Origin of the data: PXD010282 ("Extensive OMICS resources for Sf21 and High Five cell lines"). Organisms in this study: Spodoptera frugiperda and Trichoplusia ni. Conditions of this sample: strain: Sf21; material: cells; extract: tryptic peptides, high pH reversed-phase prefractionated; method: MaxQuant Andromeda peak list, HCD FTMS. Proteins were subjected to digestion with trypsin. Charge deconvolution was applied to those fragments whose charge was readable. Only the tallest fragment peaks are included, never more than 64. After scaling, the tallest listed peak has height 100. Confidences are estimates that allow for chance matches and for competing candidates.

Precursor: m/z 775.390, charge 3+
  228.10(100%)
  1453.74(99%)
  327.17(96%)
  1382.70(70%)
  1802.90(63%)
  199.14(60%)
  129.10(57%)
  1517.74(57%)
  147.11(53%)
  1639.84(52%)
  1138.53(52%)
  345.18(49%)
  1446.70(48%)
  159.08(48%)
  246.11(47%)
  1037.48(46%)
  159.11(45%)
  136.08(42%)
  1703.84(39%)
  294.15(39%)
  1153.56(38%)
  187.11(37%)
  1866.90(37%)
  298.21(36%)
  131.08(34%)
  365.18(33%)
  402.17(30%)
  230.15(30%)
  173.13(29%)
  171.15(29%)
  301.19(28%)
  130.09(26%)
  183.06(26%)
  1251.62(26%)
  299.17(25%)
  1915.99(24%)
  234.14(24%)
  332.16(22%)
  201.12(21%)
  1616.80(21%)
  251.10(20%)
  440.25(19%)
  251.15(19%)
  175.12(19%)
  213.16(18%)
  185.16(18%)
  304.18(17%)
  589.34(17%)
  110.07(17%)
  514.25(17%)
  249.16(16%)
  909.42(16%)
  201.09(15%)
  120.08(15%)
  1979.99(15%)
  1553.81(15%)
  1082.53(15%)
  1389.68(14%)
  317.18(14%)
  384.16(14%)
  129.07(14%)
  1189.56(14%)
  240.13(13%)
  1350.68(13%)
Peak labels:
- 129.10: y1-H2O
- 130.09: y1-NH3
- 131.08: a2
- 136.08: immonium Y
- 147.11: y1
- 159.08: b2
- 228.10: b3-H2O
- 230.15: y2-CH4SO
- 246.11: b3
- 294.15: y2
- 301.19: y3-CH4SO
- 317.18: a4
- 327.17: b4-H2O
- 345.18: b4
- 365.18: y3
- 440.25: b5-H2O
- 1382.70: y15-CH4SO
- 1389.68: y14
- 1446.70: y15
- 1453.74: y16-CH4SO
- 1517.74: y16
- 1616.80: y17
- 1639.84: y18-CH4SO
- 1703.84: y18
- 1802.90: y19-CH4SO
- 1866.90: y19
- 1915.99: y20-CH4SO
- 1979.99: y20
Putative IDs: {"SASVLYSVAGGGSAARPDIAEAM[Oxidation]K": "99%"}
PTMs: oxidation on M23; Chemical formula: C98H162N28O35S; Calculated monoisotopic mass: 2323.1478 Da; Precursor neutral mass: 2323.148 Da; Residues the ladder does not order: S1-A2, G11-E21